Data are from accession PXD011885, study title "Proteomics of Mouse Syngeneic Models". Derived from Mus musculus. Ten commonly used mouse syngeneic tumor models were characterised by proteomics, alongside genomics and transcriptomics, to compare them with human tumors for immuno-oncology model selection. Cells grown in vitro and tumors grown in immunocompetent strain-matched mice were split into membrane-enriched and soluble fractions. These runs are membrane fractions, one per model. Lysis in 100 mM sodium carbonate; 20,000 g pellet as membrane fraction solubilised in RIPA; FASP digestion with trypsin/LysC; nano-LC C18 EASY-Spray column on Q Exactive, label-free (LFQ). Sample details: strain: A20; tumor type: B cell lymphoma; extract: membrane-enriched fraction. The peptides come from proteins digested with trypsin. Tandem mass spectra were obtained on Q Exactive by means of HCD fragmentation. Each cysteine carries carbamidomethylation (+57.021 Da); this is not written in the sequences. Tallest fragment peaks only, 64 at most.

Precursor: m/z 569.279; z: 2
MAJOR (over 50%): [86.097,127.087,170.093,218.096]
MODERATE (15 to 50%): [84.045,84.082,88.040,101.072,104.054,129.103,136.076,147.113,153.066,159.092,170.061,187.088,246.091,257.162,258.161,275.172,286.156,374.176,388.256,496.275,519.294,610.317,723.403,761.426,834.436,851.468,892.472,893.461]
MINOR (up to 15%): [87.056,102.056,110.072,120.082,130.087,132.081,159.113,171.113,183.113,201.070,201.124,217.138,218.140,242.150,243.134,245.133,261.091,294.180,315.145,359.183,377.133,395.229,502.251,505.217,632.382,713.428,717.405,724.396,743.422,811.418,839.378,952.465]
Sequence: NMMEIMIQK
Match probability: 0.99
PTMs: none; Calculated mass: 1136.5392 Da; Matched intensity: 45%; Bond coverage: 7 of 8; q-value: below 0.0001; From protein: Nuclear factor NF-kappa-B p100 subunit (Nfkb2, Q9WTK5); Residues: 145-153
Fragment assignments: y1 +K at 147.113, y2 +Q at 275.172, y3 +I at 388.256, y4 +M at 519.294, y5 +I at 632.382, y6 +E at 761.426, y7 +M at 892.472, b2 +NM at 246.091, b3 +M at 377.133, y1-18 at 129.103, y1-17 at 130.087, y2-18 at 257.162, a1 at 87.056, a2 at 218.096, internal MEI at 374.176, internal MMEI at 505.217, imm. E-18 at 84.045, imm. K-17 at 84.082, imm. L/I at 86.097, imm. Q at 101.072, imm. E at 102.056, imm. M at 104.054